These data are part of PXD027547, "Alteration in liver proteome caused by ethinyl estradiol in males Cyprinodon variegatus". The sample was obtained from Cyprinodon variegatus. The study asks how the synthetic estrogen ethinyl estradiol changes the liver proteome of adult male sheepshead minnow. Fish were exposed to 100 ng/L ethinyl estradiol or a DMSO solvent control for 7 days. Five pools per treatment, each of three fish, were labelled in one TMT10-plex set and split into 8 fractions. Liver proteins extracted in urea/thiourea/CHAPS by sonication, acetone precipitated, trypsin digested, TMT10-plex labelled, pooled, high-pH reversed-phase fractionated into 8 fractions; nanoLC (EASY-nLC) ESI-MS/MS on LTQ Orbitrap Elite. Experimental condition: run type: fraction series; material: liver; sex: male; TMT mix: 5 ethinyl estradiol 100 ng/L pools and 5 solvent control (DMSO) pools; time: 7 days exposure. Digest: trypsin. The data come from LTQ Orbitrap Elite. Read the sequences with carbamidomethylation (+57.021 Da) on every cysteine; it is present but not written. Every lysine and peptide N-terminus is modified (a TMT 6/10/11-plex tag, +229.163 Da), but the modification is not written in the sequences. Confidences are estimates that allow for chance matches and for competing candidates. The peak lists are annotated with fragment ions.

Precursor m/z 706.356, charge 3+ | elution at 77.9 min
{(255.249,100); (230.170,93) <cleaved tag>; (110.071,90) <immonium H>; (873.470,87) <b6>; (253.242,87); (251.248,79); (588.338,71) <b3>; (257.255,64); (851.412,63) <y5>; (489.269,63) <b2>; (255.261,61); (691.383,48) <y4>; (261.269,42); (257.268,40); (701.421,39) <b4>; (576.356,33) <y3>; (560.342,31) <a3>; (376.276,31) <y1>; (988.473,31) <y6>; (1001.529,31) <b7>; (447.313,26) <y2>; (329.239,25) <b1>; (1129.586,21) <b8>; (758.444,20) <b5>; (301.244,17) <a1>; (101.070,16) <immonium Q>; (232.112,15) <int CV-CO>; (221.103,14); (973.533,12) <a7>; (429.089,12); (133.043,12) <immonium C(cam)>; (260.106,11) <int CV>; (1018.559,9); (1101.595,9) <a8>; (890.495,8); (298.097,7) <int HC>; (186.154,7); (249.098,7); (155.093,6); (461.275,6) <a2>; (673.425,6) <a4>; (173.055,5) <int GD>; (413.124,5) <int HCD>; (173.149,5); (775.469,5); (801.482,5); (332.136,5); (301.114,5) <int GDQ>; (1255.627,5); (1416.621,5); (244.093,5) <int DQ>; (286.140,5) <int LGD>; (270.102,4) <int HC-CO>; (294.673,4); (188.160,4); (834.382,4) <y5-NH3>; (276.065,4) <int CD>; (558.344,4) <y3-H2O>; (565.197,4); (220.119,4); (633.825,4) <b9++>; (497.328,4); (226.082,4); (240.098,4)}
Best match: VCVLGDQQHCDEAK
Match confidence: confident
Modified residues: only the fixed ones | Monoisotopic mass: 2116.0447 Da | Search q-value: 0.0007 | Protein match: Ribosomal protein (A0A3Q2CH23) | Location: 64-77 | Cleavage: one end was not made by the enzyme | Residues whose order the peaks leave open: none